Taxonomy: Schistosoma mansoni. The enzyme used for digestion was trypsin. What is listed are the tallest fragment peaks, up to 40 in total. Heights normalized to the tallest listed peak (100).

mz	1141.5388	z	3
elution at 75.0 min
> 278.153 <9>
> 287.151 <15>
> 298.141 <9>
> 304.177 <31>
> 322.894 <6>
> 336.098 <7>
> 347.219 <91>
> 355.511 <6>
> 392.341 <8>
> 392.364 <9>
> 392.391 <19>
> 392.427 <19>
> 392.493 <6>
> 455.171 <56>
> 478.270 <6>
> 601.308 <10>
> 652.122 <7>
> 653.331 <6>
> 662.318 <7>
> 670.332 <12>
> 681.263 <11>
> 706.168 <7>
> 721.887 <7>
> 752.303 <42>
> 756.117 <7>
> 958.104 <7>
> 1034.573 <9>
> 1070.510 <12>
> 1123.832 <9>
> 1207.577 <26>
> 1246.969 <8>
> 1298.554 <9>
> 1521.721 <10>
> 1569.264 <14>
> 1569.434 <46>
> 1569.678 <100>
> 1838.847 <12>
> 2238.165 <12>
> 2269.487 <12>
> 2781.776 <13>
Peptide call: FRC[+47.9847]PEALFQPSFLGMESAGVHETTFNSIMK
Est. probability: 0.40
Other candidates: another sequence or form (confidence 0.60)
Neutral mass: 3421.595 Da
Annotation: 278.153 is y(2)+; 287.151 is b(2)-NH3+; 298.141 is internal-PEA; 304.177 is b(2)+; 455.171 is b(3)+; 478.270 is y(4)+; 681.263 is b(5)+; 752.303 is b(6)+; 1070.510 is y(9)+; 1207.577 is y(10)+; 1521.721 is y(14)+; 1838.847 is y(17)+